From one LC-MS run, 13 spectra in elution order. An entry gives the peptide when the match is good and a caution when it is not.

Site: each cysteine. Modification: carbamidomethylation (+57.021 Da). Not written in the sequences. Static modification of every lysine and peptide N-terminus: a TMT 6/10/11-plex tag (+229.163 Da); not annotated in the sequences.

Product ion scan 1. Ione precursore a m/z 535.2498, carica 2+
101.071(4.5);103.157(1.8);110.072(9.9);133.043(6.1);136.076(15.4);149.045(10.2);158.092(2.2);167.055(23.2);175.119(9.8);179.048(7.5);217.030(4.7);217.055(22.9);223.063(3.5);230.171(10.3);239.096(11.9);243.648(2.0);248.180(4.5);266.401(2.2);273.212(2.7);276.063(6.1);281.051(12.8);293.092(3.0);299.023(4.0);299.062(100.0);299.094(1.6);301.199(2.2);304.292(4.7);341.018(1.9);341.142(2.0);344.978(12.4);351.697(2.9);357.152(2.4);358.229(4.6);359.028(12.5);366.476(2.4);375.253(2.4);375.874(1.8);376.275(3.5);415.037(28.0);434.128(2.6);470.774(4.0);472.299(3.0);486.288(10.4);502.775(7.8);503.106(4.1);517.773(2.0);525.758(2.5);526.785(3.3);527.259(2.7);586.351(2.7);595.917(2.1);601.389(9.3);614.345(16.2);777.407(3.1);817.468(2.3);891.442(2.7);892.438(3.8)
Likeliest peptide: not identified
Neutral mass: 1068.485 Da

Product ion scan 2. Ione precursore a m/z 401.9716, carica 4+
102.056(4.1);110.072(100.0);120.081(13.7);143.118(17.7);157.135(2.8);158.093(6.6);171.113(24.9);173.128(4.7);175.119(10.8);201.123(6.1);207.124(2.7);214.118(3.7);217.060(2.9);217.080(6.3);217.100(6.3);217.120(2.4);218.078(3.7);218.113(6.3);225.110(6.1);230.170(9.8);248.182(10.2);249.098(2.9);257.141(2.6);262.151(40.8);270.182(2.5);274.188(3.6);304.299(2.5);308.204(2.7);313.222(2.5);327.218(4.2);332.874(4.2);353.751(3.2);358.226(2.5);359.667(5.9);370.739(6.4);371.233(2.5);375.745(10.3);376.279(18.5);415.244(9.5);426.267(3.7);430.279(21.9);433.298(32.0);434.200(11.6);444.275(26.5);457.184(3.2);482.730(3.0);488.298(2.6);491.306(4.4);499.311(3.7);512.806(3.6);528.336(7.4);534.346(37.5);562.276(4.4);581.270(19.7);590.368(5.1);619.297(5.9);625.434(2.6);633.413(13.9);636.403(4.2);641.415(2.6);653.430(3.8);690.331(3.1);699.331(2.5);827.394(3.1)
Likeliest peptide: RGPLPHHFGDSR, 95%
Formula: C68[13C]4H110N23[15N]O18 | Bonds covered: 7 of 11 | Neutral mass: 1603.857 Da | Stretches of unproven order: R1-L4, G9-D10
Fragment assignments: 110.072 Imm-H | 262.151 y(2) | 444.275 b(6)(2+) | 581.270 y(5) | 120.081 Imm-F | 434.200 y(4) | 175.119 y(1) | 375.745 b(5)(2+) | 230.170 intact tag | 158.093 y(1)-NH3 | 359.667 y(6)(2+) | 636.403 b(4)-NH3 | 327.218 b(4)(2+) | 653.430 b(4) | 426.267 b(2)-NH3 | 512.806 b(7)(2+) | 457.184 int. HFGD | 625.434 a(4)

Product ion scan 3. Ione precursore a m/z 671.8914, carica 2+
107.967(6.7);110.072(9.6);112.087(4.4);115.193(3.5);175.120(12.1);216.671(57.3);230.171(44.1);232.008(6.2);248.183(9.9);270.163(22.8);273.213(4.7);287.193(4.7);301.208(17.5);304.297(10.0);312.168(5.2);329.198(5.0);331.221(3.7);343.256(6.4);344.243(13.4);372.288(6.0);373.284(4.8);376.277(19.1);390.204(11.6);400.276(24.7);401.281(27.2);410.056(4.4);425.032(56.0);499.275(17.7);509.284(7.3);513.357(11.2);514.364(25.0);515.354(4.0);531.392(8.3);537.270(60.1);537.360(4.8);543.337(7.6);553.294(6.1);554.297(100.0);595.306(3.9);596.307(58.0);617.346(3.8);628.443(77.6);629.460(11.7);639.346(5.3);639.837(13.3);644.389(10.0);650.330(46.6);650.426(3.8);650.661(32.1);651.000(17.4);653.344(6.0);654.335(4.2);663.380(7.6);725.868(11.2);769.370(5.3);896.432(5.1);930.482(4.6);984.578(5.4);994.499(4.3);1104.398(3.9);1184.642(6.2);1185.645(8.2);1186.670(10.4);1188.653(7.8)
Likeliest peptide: not identified
Neutral mass: 1341.768 Da

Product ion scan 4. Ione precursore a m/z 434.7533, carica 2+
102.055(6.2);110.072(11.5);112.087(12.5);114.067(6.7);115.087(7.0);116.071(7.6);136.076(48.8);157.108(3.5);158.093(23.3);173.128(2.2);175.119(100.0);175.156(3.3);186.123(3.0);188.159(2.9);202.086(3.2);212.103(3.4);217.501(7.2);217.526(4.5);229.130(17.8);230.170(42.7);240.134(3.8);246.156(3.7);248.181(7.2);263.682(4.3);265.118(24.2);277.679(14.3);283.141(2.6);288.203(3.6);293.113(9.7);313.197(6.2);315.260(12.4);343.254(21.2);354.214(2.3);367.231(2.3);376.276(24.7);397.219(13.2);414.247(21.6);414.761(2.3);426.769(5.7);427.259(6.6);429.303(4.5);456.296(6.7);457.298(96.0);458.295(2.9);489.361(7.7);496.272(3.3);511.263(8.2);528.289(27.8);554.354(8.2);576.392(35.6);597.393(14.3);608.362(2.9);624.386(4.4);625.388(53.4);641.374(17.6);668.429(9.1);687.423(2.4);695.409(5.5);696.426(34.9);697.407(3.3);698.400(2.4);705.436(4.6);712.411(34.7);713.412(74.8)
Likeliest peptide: no confident match
Neutral mass: 867.492 Da

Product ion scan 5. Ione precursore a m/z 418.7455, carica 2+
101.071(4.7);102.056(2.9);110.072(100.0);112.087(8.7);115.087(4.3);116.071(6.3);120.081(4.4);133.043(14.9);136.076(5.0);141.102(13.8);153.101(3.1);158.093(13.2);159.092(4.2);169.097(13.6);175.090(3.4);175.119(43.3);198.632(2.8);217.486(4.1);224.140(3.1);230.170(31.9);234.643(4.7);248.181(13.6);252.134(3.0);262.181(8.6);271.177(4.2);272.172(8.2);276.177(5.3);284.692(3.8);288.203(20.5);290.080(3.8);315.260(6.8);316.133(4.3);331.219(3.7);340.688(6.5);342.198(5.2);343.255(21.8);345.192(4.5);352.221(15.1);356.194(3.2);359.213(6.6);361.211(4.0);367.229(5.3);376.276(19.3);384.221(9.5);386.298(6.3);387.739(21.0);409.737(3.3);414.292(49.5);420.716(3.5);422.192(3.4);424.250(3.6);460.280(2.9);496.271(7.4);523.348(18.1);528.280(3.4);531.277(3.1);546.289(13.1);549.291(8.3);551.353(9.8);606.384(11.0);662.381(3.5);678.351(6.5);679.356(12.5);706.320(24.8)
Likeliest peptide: no peptide assigned
Neutral mass: 835.476 Da

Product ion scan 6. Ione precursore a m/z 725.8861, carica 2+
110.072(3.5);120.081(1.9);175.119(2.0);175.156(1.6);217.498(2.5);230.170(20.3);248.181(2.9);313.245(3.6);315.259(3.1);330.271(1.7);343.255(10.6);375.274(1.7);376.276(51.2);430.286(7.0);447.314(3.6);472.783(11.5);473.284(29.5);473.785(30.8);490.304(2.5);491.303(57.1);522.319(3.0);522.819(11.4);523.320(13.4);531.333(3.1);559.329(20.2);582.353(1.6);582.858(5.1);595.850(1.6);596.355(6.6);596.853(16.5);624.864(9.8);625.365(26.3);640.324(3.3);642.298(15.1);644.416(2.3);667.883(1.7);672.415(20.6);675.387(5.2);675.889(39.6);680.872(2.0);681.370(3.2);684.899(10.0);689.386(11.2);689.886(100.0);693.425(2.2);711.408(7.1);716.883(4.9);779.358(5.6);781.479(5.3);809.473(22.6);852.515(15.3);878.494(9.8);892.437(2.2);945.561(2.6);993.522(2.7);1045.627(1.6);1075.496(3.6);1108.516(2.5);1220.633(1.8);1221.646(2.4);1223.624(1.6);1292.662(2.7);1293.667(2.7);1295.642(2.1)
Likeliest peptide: unidentified
Neutral mass: 1449.758 Da

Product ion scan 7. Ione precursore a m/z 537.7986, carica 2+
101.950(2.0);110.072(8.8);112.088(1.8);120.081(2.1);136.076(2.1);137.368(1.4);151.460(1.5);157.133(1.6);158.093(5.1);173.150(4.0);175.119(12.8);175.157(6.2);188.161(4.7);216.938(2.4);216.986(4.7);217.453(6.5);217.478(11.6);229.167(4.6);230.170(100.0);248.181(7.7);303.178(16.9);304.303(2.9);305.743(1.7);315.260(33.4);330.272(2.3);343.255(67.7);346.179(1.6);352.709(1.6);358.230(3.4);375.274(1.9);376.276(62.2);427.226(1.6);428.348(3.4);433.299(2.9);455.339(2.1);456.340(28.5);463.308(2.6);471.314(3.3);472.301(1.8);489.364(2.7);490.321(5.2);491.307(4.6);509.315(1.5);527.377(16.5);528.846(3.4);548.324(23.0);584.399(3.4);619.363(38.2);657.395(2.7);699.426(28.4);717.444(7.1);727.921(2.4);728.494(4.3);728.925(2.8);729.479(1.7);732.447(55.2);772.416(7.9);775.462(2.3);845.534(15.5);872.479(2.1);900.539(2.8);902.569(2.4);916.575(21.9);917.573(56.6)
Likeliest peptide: QLWDGAR, 45% / another sequence or form, 55%
Neutral mass: 1073.583 Da
Fragment assignments: 230.170 intact tag | 303.178 y(3) | 175.119 y(1) | 772.416 b(4) | 158.093 y(1)-NH3 | 358.230 b(1) | 471.314 b(2) | 657.395 b(3) | 112.088 Imm-R-NH3

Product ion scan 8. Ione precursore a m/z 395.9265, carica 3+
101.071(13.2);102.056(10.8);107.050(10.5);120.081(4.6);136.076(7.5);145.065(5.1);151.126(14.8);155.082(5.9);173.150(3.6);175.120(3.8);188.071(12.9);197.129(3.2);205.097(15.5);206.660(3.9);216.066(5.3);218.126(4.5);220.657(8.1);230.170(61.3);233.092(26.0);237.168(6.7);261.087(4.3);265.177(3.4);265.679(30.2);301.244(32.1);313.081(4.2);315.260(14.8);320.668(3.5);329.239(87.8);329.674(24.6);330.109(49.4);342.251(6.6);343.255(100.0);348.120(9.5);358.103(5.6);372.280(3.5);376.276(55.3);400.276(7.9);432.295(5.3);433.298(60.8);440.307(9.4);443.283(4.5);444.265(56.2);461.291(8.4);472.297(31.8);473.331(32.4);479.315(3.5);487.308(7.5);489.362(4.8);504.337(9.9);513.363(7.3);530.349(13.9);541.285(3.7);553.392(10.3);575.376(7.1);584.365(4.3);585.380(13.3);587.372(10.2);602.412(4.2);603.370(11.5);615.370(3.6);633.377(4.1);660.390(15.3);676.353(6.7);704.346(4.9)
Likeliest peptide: no reliable match
Neutral mass: 1184.758 Da

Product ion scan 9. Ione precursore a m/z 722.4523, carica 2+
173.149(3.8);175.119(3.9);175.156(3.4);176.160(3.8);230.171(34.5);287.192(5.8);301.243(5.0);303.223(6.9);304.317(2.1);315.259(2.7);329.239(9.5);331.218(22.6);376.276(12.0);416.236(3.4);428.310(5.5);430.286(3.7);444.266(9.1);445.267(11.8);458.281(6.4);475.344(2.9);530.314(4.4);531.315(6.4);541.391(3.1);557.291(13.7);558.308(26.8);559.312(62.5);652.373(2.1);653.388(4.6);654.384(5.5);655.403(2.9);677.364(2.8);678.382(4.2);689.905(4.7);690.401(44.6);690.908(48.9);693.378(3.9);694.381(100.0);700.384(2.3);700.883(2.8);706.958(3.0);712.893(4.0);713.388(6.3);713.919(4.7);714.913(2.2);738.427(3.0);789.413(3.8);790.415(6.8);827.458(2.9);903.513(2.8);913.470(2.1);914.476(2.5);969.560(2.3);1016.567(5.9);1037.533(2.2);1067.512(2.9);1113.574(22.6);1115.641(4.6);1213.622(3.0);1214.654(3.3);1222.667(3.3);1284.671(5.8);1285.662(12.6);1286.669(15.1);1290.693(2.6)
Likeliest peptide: VVINGQEVK, 40% / another sequence or form, 60%
Neutral mass: 1442.890 Da
Fragment assignments: 230.171 intact tag | 376.276 y(1) | 329.239 b(1) | 428.310 b(2) | 301.243 a(1) | 541.391 b(3) | 475.344 y(2) | 903.513 y(6) | 969.560 b(7)

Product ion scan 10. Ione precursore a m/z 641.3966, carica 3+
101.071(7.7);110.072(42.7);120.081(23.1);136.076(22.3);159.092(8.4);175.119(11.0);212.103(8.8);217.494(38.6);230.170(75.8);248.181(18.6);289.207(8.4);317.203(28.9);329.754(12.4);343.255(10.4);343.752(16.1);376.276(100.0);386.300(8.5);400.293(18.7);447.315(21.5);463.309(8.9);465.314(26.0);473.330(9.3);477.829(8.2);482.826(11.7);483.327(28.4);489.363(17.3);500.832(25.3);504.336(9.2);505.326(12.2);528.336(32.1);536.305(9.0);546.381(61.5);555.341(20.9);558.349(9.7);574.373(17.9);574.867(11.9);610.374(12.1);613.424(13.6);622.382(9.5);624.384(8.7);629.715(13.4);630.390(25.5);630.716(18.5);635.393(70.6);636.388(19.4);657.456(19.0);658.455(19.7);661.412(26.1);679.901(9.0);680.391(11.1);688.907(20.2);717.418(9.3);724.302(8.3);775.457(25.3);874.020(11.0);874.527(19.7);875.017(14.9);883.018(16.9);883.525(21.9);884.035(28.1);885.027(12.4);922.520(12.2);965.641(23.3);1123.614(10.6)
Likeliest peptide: unknown
Neutral mass: 1921.168 Da

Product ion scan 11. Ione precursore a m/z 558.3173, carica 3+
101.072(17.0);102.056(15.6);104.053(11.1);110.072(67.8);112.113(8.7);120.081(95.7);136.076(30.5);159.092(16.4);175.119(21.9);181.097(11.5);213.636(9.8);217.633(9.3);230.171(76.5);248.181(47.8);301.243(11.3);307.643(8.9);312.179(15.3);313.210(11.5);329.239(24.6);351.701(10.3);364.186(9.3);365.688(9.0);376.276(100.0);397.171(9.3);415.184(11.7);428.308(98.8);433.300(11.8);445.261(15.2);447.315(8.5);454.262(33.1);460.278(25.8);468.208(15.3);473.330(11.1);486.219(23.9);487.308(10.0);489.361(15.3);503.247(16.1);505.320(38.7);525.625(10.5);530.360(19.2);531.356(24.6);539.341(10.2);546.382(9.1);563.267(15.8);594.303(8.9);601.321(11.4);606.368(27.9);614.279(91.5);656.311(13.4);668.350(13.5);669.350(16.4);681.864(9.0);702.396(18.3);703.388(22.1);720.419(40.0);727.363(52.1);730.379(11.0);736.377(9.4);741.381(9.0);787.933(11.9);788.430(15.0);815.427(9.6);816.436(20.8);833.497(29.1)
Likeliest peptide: none found
Neutral mass: 1671.930 Da

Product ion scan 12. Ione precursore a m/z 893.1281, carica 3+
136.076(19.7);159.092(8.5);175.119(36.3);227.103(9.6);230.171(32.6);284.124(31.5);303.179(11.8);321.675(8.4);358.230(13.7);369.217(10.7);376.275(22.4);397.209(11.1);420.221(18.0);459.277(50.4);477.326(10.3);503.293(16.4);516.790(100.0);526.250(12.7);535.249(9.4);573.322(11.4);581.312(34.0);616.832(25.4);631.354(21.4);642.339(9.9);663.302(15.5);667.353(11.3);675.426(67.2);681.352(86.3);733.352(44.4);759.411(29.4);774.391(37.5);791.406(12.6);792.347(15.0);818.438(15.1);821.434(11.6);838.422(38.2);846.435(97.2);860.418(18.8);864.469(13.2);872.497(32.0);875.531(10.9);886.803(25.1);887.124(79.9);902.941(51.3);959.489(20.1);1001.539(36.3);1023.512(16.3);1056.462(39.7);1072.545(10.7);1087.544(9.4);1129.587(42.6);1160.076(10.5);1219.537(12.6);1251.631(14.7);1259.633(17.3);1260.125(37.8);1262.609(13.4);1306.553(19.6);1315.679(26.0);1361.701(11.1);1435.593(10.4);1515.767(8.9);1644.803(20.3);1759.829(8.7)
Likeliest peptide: unassigned
Neutral mass: 2676.362 Da

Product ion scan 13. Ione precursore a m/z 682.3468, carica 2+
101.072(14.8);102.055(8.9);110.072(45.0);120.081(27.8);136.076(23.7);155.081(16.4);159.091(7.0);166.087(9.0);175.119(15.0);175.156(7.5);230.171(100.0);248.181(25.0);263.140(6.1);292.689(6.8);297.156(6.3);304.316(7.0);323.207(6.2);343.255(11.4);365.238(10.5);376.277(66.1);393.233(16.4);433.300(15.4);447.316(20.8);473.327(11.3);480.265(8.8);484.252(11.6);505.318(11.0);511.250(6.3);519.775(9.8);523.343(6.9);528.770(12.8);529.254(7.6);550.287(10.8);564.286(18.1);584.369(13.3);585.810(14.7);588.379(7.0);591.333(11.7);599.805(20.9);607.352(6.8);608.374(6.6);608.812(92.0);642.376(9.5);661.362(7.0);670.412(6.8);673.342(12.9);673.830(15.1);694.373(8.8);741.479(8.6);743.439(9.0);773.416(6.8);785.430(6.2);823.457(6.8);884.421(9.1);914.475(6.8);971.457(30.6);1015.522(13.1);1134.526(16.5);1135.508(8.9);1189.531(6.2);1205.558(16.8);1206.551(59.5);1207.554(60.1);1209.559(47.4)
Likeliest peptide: YSREYSSSR, 35% / another sequence or form, 65%
Neutral mass: 1362.679 Da
Fragment assignments: 230.171 intact tag | 971.457 y(8) | 136.076 Imm-Y | 393.233 b(1) | 673.830 p-NH3(2+) | 175.119 y(1) | 673.342 p-H2O(2+) | 365.238 a(1) | 884.421 y(7) | 102.055 Imm-E | 480.265 b(2) | 608.374 a(3)

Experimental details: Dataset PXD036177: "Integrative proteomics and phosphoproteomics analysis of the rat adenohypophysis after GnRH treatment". The sample was obtained from Rattus norvegicus. Experimental condition: material: adenohypophysis; multiplexed conditions: negative control and GnRH (gonadorelin) treated. Digest: trypsin. Instrument: Q Exactive HF (fragmentation by HCD).